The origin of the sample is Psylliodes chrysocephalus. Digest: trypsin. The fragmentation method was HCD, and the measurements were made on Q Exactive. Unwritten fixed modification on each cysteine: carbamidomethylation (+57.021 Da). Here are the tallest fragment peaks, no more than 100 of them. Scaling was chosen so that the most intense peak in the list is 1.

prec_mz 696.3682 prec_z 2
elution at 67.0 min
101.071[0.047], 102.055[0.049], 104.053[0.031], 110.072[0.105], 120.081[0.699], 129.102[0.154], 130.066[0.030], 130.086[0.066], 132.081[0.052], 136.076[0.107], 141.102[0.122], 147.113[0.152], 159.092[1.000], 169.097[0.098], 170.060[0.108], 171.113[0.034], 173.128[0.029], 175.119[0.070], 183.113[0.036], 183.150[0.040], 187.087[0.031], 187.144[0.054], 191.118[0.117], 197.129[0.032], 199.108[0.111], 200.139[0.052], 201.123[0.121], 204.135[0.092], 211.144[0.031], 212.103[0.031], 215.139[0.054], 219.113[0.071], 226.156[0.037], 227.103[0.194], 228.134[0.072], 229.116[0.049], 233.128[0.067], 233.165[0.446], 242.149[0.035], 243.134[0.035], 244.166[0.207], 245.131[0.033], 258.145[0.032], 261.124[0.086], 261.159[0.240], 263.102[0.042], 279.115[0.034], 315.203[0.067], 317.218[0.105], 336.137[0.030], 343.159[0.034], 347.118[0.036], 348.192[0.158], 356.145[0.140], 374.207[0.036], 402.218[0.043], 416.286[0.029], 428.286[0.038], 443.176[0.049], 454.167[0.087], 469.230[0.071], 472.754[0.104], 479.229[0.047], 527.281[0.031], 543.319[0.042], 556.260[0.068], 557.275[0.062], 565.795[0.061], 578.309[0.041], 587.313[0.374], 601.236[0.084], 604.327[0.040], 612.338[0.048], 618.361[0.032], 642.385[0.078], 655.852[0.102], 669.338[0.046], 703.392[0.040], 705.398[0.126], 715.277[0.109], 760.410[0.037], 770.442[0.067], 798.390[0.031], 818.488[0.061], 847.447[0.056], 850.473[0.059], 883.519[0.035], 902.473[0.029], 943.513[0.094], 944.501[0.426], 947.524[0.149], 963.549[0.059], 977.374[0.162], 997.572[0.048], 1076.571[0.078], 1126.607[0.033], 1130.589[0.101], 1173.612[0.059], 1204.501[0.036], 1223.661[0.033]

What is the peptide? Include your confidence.
1. FAPEEISAMVLGK [almost certain, 99%]

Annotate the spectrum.
102.06 E immonium; 104.05 M immonium; 120.08 F immonium; 129.10 y1-H2O; 130.09 y1-NH3; 147.11 y1; 191.12 a2; 204.14 y2; 219.11 b2; 317.22 y3; 356.15 PEE internal; 416.29 y4; 469.23 PEEI internal; 556.26 PEEIS internal; 578.31 y11-H2O++; 587.31 y11++; 618.36 y6; 705.40 y7; 818.49 y8; 947.52 y9; 1076.57 y10; 1173.61 y11

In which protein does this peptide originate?
Endoplasmic reticulum chaperone BIP (PSYICH_LOCUS7878, A0A9P0CZ49), residues 141 to 153.